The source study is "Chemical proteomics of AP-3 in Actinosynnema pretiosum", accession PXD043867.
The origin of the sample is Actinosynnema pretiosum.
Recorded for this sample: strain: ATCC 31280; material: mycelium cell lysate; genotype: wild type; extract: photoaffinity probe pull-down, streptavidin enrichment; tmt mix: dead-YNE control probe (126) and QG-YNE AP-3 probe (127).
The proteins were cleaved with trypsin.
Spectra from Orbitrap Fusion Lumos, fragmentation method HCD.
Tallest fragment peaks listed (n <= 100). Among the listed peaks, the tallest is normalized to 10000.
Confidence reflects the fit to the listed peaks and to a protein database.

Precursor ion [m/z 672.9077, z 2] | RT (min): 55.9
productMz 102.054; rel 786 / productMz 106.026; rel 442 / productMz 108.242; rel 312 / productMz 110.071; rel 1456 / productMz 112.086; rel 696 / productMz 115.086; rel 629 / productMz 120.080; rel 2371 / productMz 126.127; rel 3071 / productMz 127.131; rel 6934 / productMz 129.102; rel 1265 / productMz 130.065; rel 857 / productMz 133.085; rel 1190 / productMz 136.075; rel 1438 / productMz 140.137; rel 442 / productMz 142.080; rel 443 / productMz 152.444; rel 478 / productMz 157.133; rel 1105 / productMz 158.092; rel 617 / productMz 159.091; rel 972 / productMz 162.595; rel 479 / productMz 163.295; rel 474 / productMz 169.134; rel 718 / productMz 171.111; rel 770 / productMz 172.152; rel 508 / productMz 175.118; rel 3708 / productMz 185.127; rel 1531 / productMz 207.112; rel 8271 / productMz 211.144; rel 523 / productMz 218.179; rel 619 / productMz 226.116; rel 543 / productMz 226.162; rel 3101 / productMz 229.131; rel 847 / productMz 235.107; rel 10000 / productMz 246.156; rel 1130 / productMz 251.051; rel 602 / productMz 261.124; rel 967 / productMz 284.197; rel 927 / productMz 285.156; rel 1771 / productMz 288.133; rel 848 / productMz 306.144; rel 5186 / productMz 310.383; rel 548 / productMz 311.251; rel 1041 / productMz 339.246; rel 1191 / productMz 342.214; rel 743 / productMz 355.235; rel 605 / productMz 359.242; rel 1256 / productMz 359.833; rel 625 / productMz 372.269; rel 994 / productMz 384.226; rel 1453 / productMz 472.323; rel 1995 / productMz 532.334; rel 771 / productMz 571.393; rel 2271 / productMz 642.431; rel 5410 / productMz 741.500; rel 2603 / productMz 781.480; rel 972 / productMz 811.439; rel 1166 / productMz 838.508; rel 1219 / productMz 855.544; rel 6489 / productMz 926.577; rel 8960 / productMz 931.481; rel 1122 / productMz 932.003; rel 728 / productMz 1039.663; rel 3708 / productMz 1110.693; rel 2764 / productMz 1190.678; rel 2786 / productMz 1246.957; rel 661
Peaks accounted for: y1 +R = 175.118, y2 +A = 246.156, y3 +L = 359.242, y4 +L = 472.323, y5 +V = 571.393, y6 +A = 642.431, y7 +V = 741.500, y8 +N = 855.544, y9 +A = 926.577, y10 +L = 1039.663, y11 +A = 1110.693, b2 +SF = 235.107, b3 +A = 306.144, y1-NH3 = 158.092, y2-NH3 = 229.131, y3-NH3 = 342.214, y8-NH3 = 838.508, b3-H2O = 288.133, a2 = 207.112, int(AL-CO) = 157.133, int(VA) = 171.111, int(AL) = 185.127, int(AVL) = 284.197, int(ANV) = 285.156, int(NVAV) = 384.226, imm. R-NH3 = 112.086, imm. F = 120.080
Leading candidate: SFALANVAVLLAR, 0.90
Elemental formula: C62H105N17O16
Calculated mass: 1343.7925 Da
Precursor mass error: +6.2 ppm
Matched intensity: 65%
Cleavages seen: 11 of 12
Protein: CobQ/CobB/MinD/ParA nucleotide binding domain-containing protein (KCV87_11975, A0AA45LB16)
Position in protein: 18-30
Taxon: Actinosynnema pretiosum
Precursor neutral mass: 1343.801 Da